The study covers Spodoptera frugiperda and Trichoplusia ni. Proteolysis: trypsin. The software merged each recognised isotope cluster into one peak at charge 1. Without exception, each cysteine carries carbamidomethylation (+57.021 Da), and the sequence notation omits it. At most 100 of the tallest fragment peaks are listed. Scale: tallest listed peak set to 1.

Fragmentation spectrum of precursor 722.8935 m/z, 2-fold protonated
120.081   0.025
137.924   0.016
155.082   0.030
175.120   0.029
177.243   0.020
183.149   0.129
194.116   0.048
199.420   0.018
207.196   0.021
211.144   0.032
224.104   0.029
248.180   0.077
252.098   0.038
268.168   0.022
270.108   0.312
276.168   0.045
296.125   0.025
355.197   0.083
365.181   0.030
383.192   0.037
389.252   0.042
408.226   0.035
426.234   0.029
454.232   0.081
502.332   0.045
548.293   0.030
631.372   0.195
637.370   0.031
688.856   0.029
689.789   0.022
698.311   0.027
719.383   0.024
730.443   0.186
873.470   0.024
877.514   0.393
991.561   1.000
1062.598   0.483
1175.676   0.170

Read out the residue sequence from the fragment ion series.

Taking the precursor at m/z 722.8935 with its charge of 2+, we get a neutral mass of 1443.772 Da.

y ladder, starting at 19.018 for water plus a proton, read from the C-terminus:
y1 175.120: +156.102 = R
y2 276.168: +101.048 = T
y3 389.252: +113.084 = L/I
y4 502.332: +113.080 = L/I
y5 631.372: +129.040 = E
y6 730.443: +99.071 = V
y7 877.514: +147.071 = F
y8 991.561: +114.047 = N
y9 1062.598: +71.037 = A
y10 1175.676: +113.078 = L/I
End of the y ladder to MH+: 269.10 = residues not identified by this step

b ladder from the N-terminus, baseline proton = 1.007:
b 270.108: +269.101 = residues not identified by this step
b 383.192: +113.084 = L/I
b 454.232: +71.040 = A

So far the sequence reads [269.101]LANFVELLTR, with masses in place of the unread parts. Each L may be isoleucine.

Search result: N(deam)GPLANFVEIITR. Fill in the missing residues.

The gap of 269.101 is N(deam)GP, calculated 269.101.
Its calculated mass is 1443.772 Da, and the precursor gives 1443.772.

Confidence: high
Peak assignments: 175.12 = y1, 276.17 = y2, 389.25 = y3, 502.33 = y4, 631.37 = y5, 730.44 = y6, 877.51 = y7, 991.56 = y8, 1062.60 = y9, 1175.68 = y10, 270.11 = b3, 383.19 = b4, 454.23 = b5, 252.10 = b3-18, 365.18 = b4-18, 698.31 = b7-17, 355.20 = a4, 426.23 = a5, 155.08 = int GP, 183.15 = int PL-28, 211.14 = int PL, 268.17 = int GPL, 120.08 = immonium F